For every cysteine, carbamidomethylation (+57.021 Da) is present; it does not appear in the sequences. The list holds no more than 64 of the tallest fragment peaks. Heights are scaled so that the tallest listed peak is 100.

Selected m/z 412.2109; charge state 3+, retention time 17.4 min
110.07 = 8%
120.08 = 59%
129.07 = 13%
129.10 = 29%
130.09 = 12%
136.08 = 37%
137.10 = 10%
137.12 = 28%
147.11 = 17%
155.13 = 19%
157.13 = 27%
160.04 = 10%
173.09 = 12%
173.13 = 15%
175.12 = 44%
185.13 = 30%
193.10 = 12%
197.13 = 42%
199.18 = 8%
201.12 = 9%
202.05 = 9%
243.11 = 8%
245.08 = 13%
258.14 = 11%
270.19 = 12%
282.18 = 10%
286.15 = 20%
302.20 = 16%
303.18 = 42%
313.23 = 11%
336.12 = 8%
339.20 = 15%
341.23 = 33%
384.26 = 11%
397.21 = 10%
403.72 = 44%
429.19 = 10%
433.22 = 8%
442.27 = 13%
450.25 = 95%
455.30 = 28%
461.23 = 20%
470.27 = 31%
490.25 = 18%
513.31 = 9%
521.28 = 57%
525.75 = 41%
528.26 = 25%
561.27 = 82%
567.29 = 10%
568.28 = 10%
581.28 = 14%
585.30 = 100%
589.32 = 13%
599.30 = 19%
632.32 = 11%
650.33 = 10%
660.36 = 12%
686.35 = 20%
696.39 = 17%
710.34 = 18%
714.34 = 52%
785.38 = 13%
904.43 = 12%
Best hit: RLAEDEAFQR
Estimated probability: 99%
Also possible: none
Elemental formula: C52H83N17O18
Theoretical neutral mass: 1233.6102 Da
Explained intensity: 48%
Bonds covered: 8 of 9
Protein: Plectin (PLEC, Q15149)
Residues: 2005-2014
Precursor neutral mass: 1233.611 Da
Marked peaks:
120.08: imm(F)
157.13: int LA-CO
175.12: y1
185.13: int LA
245.08: int ED
270.19: b2
286.15: y2-NH3
303.18: y2
313.23: a3
341.23: b3
433.22: y3-NH3
450.25: y3
470.27: b4
521.28: y4
567.29: b5-H2O
568.28: b5-NH3
585.30: b5
632.32: y5-H2O
650.33: y5
686.35: a6
714.34: b6
785.38: b7

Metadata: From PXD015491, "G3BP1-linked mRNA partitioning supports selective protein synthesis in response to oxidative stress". The origin of the sample is Homo sapiens. The sample: strain: PC-3; material: cells; extract: streptavidin pull-down of APEX-biotinylated proteins; silac mix: light empty-vector APEX control and heavy APEX-G3BP1. Proteins were proteolysed with trypsin. Precursors were fragmented using HCD; instrument: Orbitrap Fusion Lumos.